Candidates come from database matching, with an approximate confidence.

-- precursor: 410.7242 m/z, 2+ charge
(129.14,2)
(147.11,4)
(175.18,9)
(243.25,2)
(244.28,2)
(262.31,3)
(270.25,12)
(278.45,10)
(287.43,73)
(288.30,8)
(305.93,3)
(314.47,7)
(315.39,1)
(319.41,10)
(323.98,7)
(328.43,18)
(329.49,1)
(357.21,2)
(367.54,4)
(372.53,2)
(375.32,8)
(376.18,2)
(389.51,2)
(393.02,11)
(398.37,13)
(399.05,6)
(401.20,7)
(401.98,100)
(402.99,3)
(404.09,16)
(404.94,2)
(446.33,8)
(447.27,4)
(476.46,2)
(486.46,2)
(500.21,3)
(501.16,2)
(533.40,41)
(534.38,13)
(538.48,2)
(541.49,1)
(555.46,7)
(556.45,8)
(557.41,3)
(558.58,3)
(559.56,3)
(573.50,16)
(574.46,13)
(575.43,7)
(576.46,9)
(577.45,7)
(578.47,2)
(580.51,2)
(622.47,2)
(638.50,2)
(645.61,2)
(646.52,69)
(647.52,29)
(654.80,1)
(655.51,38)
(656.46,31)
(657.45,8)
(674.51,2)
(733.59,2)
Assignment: SSLSAIDK
Posterior probability: 0.99
Modified residues: none
Source protein: Ribosome-recycling factor, chloroplastic (SELMODRAFT_124362, D8R2J3)
Residues: 84-91
Protein's organism: Selaginella moellendorffii
Precursor neutral mass: 819.434 Da
Residues whose order the peaks leave open: S4-I6
Peaks accounted for: b2 at 175.18 | y2 at 262.31 | b3-H2O at 270.25 | b3 at 288.30 | y6 2+ at 323.98 | p-H2O 2+ at 401.98 | y4 or b5 at 446.33 | y5 at 533.40 | y5 isotope at 534.38 | b6 at 559.56 | y6 at 646.52 | y6 isotope at 647.52 | b7 at 674.51 | y7 at 733.59

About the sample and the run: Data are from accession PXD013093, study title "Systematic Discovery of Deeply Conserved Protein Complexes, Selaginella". Sample source (organism): Selaginella moellendorffii. Sample conditions: run type: fraction series; material: green tissue; extract: native protein extract, size exclusion chromatography; fraction: SEC fraction 30. The protease here was trypsin. Spectrometer: Orbitrap Fusion Lumos. Fragment tolerance: 0.5 m/z.